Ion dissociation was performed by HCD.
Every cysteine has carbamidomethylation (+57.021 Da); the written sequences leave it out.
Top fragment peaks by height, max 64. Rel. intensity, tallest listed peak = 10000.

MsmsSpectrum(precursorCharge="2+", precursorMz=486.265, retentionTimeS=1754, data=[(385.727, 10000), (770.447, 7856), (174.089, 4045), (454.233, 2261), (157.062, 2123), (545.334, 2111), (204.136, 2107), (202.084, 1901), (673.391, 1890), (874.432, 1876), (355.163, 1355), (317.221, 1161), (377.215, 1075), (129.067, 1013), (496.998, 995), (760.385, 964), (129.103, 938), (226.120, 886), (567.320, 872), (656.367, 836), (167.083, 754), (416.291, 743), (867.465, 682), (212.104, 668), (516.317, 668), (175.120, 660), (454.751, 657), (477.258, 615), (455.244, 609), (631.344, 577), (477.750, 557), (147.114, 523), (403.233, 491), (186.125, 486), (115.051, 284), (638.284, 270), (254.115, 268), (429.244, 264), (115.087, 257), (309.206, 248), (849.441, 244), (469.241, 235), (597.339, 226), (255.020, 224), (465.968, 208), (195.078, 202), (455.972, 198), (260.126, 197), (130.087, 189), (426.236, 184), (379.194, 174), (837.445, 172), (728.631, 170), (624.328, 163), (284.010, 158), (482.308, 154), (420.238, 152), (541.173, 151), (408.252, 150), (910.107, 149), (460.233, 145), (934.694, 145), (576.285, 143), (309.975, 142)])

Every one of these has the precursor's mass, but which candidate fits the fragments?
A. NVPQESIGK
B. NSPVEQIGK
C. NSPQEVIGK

Selected: C, NSPQEVIGK. The b and y ion matches total 4 for A, 8 for B and 10 for C.

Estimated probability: 0.99
Annotation:
147.11 y1
204.14 y2
317.22 y3
416.29 y4
545.33 y5
673.39 y6
770.45 y7
385.73 y7 2+
429.24 y8 2+
202.08 b2
129.10 y1-H2O
130.09 y1-NH3
186.13 y2-H2O
656.37 y6-NH3
377.22 y7-NH3 2+
420.24 y8-H2O 2+
638.28 b6-NH3
174.09 a2
477.26 precursor-H2O 2+
477.75 precursor-NH3 2+
226.12 internal-PQ
355.16 internal-PQE
454.23 internal-PQEV
567.32 internal-PQEVI